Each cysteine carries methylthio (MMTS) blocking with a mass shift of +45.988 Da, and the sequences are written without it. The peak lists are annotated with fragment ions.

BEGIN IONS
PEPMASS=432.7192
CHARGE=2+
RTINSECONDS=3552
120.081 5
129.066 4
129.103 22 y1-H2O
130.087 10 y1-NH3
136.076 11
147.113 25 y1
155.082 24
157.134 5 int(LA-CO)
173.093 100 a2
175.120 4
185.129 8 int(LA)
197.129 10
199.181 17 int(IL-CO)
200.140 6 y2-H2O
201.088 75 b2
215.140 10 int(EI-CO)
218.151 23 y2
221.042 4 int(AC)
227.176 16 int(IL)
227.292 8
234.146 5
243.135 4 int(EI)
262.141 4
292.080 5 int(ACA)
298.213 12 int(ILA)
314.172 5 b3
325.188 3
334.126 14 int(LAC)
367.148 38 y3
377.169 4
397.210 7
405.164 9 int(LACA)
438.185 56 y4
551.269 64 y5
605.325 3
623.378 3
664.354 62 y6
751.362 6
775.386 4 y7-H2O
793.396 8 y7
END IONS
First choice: AEILACAK [high, 99%]
PTMs: only the fixed ones | Molecular formula: C36H65N9O11S2 | Calculated monoisotopic mass: 863.4245 Da | Intensity explained: 86% | Bond coverage: 7 of 7 | Measured neutral mass: 863.424 Da

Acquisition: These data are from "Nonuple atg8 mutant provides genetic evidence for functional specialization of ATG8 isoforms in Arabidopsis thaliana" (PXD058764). Organism of origin: Arabidopsis thaliana. Conditions of this sample: strain: Col-0; material: seedlings, 7-day-old; extract: streptavidin pull-down of biotinylated proteins, on-bead trypsin digest. For digestion, trypsin was used. The measurements used Orbitrap Exploris 480 as the mass spectrometer and HCD for fragmentation.